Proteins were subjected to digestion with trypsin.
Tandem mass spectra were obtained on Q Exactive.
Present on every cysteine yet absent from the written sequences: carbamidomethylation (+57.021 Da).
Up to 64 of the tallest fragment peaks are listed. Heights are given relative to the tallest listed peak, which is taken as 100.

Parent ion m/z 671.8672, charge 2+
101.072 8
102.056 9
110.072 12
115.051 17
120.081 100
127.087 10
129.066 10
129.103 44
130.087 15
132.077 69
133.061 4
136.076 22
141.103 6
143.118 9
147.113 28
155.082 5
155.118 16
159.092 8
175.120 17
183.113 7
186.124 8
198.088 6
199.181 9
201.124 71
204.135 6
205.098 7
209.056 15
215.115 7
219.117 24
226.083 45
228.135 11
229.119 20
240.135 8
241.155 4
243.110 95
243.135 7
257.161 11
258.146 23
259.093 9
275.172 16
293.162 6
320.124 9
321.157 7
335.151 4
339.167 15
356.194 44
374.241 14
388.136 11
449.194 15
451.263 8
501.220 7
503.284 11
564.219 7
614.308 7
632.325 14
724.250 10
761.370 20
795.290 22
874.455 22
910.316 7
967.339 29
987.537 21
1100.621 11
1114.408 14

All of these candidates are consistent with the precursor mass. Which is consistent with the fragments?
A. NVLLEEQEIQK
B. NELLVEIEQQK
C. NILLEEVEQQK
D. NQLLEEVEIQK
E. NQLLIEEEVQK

E fits best.

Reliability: almost certain
Labelled peaks:
mz,ion
101.072,immonium Q
102.056,immonium E
129.103,y1-H2O+
130.087,y1-NH3+
147.113,y1+
215.115,a2+
226.083,b2-NH3+
243.110,b2+
257.161,y2-H2O+
258.146,y2-NH3+
275.172,y2+
339.167,b3-NH3+
356.194,b3+
374.241,y3+
388.136,internal EEE
451.263,b4-H2O+
501.220,internal IEEE
503.284,y4+
632.325,y5+
761.370,y6+
874.455,y7+
987.537,y8+
1100.621,y9+
Looks chimeric with: DIFGDACDNCR [z=2] - y1+ 175.120, b2+ 229.119, y2+ 335.151, y3+ 449.194, y4+ 564.219, y5+ 724.250, y6+ 795.290, y7+ 910.316, y8+ 967.339, y9+ 1114.408